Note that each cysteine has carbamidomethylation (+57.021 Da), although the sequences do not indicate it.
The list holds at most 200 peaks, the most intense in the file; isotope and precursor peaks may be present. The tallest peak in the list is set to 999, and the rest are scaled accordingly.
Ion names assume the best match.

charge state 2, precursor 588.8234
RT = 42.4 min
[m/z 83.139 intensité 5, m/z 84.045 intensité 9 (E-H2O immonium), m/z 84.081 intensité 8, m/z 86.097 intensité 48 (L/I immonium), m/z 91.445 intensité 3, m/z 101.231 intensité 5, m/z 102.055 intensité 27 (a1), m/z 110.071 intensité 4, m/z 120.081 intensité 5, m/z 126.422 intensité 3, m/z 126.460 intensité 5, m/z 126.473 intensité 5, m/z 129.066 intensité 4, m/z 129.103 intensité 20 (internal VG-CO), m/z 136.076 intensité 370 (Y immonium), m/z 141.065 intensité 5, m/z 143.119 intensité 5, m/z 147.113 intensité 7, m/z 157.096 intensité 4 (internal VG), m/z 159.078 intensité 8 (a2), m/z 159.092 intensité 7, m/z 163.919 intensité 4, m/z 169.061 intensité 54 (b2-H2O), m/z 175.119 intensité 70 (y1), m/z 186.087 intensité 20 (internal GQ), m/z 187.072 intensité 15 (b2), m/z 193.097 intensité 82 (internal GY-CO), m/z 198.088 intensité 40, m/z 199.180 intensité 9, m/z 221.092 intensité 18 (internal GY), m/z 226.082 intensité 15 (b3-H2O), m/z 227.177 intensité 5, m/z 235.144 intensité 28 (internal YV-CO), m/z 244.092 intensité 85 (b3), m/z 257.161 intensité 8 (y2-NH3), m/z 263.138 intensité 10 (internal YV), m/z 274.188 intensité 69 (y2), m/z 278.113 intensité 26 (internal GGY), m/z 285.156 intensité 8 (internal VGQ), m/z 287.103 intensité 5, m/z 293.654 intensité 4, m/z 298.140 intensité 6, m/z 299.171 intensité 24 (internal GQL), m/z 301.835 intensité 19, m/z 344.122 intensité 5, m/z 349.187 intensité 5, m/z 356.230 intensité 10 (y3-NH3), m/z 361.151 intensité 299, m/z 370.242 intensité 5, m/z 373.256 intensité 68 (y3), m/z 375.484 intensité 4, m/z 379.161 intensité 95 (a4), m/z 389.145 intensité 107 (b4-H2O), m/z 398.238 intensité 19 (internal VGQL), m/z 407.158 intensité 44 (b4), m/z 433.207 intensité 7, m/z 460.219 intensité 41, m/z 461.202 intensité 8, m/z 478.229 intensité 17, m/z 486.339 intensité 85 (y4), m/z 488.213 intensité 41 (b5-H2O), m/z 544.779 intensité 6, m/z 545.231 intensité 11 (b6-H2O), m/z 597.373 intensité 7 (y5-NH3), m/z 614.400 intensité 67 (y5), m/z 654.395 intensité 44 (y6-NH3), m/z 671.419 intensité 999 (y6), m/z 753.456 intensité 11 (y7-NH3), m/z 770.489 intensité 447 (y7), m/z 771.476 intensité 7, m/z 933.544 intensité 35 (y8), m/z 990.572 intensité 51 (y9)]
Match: EGGYVGQLVVR (prob. 99%)
Mods: none | Chemical formula: C52H85N15O16 | Precursor error: +2.0 ppm | Intensity explained: 85% | Cleavages seen: 9 of 10 | From protein: Uncharacterized protein (SMACR_03945, A0A8S9A2E7) | Residues: 412-422 | Protein's organism: Sordaria macrospora | Measured neutral mass: 1175.632 Da | Residues the ladder does not order: E1-G2

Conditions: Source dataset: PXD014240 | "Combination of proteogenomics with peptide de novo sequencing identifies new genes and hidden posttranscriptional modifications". This sample is of Sordaria macrospora origin. Sample details: strain: R19027 (wild type); genotype: wild type; genome: PRJNA391581; material: mycelium; time: 7 days; medium: BMM liquid medium; method: trypsin digestion, pH 8. Enzymatic digestion was performed using trypsin.